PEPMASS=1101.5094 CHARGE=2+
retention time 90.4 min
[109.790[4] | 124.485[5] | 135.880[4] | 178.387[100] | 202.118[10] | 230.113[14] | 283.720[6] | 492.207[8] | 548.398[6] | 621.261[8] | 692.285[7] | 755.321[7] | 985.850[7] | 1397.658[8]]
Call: (+57.02)-TAFDEAIAELDTLNEDSYK [possible, 40%] or another sequence or form [possible, 60%]
Fragment annotation:
a2	202.118
b2	230.113
b4	492.207
b5	621.261
b6	692.285
y6	755.321
y12	1397.658

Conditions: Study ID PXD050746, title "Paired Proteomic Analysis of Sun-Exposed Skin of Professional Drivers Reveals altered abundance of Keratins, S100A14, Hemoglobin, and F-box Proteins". The sample was obtained from Homo sapiens. Paired proteomic study of facial skin from professional drivers, whose one side of the face receives more sun through the vehicle window than the other. Each participant gave one sample from each side of the face; this dataset is the validation cohort of seven bus drivers, compared to an earlier cohort measured on another instrument. Sample conditions: material: facial skin (microdermabrasion sample). The digesting enzyme was trypsin. Fragmentation: HCD; instrument: Orbitrap Fusion Lumos.